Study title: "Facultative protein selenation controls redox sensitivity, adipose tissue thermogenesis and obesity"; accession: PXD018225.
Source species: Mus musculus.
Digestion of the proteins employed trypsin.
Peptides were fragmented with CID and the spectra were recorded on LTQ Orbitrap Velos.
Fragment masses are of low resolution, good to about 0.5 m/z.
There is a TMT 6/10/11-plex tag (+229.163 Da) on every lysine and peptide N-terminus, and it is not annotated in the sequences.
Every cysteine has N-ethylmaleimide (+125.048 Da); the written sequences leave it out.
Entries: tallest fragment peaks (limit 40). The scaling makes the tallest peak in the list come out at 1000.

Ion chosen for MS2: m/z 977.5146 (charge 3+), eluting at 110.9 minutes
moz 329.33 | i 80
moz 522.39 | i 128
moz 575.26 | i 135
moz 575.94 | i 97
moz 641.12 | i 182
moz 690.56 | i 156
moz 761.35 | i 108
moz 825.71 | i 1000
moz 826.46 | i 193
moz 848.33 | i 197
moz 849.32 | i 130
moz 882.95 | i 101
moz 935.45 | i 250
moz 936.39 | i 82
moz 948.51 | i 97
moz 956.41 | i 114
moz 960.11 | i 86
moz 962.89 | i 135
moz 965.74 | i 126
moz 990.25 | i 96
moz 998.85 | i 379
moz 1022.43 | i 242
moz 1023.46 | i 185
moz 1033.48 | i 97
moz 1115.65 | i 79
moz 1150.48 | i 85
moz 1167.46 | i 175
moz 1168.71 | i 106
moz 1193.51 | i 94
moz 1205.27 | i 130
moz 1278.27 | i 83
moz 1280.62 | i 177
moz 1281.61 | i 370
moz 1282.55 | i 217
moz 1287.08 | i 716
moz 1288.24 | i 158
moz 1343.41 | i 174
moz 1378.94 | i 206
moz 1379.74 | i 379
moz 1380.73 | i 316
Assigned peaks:
329.33,b1
522.39,y4
575.26,y5-H2O
575.94,y11^2
641.12,b10^2 or y12^2
690.56,b11^2 or y13^2
761.35,y7
825.71,b14^2 or y16^2
848.33,y8
849.32,y8 M+1
935.45,y9
936.39,y9 M+1
998.85,b17^2
1022.43,y10
1023.46,y10 M+1
1150.48,y11
1167.46,b9
1205.27,b22^2
1280.62,b10
1281.61,y12
1282.55,y12 M+1
1287.08,b23^2
1343.41,b24^2
1378.94,b25^2
1379.74,b11
Leading candidate: VPPETIDSVIVGNVMQSSSD(-h2o)AAYLAR (less likely, 30%); else VPPETIDSVIVGNVMQSSS(-h2o)DAAYLAR (less likely, 5%)
Too few site-determining ions to place the modification firmly.